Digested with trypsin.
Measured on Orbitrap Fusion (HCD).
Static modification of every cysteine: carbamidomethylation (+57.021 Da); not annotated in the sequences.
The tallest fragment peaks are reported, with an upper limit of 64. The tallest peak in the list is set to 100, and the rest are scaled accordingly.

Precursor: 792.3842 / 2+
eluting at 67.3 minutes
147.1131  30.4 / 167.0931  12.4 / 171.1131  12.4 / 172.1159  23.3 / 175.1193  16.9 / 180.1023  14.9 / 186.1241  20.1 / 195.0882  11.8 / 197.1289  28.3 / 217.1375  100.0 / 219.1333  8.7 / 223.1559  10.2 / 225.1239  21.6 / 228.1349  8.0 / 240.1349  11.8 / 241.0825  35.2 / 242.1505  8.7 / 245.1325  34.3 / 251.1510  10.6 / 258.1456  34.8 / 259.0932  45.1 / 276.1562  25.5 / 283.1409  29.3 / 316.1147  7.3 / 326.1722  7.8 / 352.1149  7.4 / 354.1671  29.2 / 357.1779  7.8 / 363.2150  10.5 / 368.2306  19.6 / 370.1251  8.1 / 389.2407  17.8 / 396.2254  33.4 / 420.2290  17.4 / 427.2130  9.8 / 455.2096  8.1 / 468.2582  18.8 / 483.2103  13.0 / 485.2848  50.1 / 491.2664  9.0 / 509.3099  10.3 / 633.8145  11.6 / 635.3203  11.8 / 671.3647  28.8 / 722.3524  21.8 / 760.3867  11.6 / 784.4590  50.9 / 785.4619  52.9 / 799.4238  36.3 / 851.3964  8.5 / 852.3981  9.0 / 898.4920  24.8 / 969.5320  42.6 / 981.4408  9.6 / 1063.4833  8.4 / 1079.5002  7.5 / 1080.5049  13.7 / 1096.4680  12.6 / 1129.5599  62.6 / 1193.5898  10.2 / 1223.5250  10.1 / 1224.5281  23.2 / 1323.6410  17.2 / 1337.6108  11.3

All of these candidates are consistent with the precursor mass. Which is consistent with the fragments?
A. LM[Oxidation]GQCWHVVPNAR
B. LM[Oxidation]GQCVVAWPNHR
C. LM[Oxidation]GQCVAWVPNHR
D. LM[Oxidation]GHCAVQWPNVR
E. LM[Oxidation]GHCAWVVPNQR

Final answer: D, LM[Oxidation]GHCAVQWPNVR. Match counts for b and y ions: 3 for A, 3 for B, 3 for C, 10 for D and 7 for E.

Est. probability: 0.99
Marked peaks: 175.12 y1, 197.13 b2-CH4SO, 427.21 a4, 455.21 b4, 468.26 y4-NH3, 485.28 y4, 633.81 y10 2+, 671.36 y5, 760.39 parent-CH4SO 2+, 799.42 y6, 898.49 y7, 969.53 y8, 1129.56 y9, 1323.64 y11
Probably co-isolated: MILGADEESGSACLK, 2+, precursor 790.87. Ions: 147.11 y1, 245.13 b2, 420.23 y3, 491.27 y4, 635.32 y6, 722.35 y7, 851.40 y8, 1223.53 y12